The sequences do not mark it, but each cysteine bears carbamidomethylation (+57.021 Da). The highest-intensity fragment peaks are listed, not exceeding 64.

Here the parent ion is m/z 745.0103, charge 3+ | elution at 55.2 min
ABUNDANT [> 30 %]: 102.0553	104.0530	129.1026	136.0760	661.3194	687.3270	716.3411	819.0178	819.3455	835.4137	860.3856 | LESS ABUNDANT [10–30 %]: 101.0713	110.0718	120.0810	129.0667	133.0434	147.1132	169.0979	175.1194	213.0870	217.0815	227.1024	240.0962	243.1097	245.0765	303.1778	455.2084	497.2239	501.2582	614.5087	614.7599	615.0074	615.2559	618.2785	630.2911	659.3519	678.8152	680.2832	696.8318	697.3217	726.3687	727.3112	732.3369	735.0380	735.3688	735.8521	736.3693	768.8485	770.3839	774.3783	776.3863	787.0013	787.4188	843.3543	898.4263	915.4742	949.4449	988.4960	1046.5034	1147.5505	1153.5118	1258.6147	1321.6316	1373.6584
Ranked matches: {"AGNPDIEYPETMQQQQQQK": "confident"}
Chemical formula: C93H145N27O35S
Precursor error: -1.2 ppm
Bond coverage: 10 of 18
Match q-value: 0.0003
Observed mass: 2232.009 Da
Residues whose order the peaks leave open: A1-G2, P4-E7, P9-E10
Peaks accounted for: [(101.0713, "a2"), (102.0553, "imm E"), (104.0530, "imm M"), (129.0667, "b2"), (129.1026, "y1-18"), (136.0760, "imm Y"), (147.1132, "y1"), (243.1097, "b3"), (618.2785, "int. PDIEY"), (630.2911, "y10-17^2"), (659.3519, "y5"), (678.8152, "y11-17^2"), (680.2832, "b7-17"), (687.3270, "y11^2"), (697.3217, "b7"), (768.8485, "y12^2"), (770.3839, "y6-17"), (787.4188, "y6"), (843.3543, "b8-17"), (860.3856, "b8"), (898.4263, "y7-17"), (915.4742, "y7"), (1046.5034, "y8"), (1147.5505, "y9"), (1258.6147, "y10-18"), (1373.6584, "y11")]

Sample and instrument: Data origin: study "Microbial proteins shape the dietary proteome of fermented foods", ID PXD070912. Recorded for this sample: material: tempeh; extract: SDS lysate, S-Trap tryptic peptides. Protein cleavage by trypsin. Instrument used: Orbitrap Exploris 480. Fragmentation used: HCD.